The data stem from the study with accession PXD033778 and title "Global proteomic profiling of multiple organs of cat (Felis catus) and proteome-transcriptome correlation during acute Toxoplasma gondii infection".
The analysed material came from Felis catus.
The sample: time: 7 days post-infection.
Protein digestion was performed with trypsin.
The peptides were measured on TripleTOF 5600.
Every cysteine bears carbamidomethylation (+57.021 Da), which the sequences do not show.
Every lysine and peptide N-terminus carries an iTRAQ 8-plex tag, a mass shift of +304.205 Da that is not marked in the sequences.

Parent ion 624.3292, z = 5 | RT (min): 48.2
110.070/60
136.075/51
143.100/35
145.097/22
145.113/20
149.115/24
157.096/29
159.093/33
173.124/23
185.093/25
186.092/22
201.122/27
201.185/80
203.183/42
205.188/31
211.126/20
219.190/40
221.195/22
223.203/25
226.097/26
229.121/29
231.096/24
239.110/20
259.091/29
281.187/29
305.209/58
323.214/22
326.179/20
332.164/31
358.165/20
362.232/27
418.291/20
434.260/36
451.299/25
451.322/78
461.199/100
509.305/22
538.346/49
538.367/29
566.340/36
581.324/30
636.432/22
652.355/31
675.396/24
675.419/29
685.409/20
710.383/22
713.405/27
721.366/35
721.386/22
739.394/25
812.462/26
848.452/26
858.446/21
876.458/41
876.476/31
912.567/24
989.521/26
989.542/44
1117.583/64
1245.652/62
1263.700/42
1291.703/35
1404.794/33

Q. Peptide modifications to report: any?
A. No modification to report.

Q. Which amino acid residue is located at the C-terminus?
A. Lysine, K.

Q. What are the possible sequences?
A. EFASHLQQLQGALNELTEEHSK (confidence 0.99)

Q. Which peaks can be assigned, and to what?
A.
110.070  Imm-H
434.260  b1
451.322  y1
538.346  y2
581.324  b2
652.355  b3
675.419  y3
710.383  y16^3
721.386  b4-H2O
739.394  b4
858.446  b5-H2O
876.458  b5
989.542  b6
1117.583  b7
1245.652  b8

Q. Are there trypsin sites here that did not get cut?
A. None were missed.